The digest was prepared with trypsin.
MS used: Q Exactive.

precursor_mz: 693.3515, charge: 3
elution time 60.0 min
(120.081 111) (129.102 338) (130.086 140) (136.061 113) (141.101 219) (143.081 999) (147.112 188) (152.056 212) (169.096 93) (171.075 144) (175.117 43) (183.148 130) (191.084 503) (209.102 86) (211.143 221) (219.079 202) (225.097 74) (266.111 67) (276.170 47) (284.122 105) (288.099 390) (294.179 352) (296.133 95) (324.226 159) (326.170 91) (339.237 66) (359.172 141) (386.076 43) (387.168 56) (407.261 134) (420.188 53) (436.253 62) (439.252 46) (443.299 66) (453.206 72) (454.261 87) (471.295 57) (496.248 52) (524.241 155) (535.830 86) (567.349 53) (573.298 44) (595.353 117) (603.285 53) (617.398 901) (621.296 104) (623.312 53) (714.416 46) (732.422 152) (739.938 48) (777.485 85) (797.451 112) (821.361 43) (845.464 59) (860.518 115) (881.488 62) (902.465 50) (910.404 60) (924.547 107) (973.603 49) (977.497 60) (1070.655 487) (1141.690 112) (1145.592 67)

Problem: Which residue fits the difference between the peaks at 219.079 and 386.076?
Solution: The two peaks differ by 166.997; this matches serine (S) with phosphorylation, residue mass 166.998.

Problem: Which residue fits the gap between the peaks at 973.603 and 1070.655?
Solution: gap=97.052; residue=proline (P); residue mass=97.053

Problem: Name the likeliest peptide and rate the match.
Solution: SMS[Phospho]VDLSHAPLKDPLLFK (confidence 98%)

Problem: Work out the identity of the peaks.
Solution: y5 = 617.40; a2 = 191.08; y9 = 1070.66; b3-H3PO4 = 288.10; y2 = 294.18; y1-H2O = 129.10; internal PL = 211.14; internal AP-CO = 141.10; b2 = 219.08; y1 = 147.11; internal PLL = 324.23; y6 = 732.42; y1-NH3 = 130.09; y3 = 407.26; internal PL-CO = 183.15; y7 = 860.52; y10 = 1141.69; y14++ = 797.45; imm F = 120.08; internal SHA = 296.13; internal AP = 169.10; internal DPL = 326.17; internal PLKD = 454.26; internal HA = 209.10; y9++ = 535.83; internal SH = 225.10; internal DLSH = 453.21; internal PLK = 339.24; y16-H3PO4++ = 881.49; b9-H3PO4 = 910.40; internal PLLF = 471.30; b4-H3PO4 = 387.17; b8-H3PO4++ = 420.19; y8 = 973.60; y13++ = 739.94; y2-H2O = 276.17; internal DPLL = 439.25; y6-H2O = 714.42; b3 = 386.08

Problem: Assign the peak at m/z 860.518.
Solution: m/z 860.518 is due to y7, that is, the last 7 residues (KDPLLFK), charge 1+.

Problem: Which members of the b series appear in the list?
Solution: b2 and b3.

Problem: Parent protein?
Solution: Bridge-like lipid transfer protein family member 3B (Bltp3b, A2RSJ4), residues 932 to 949.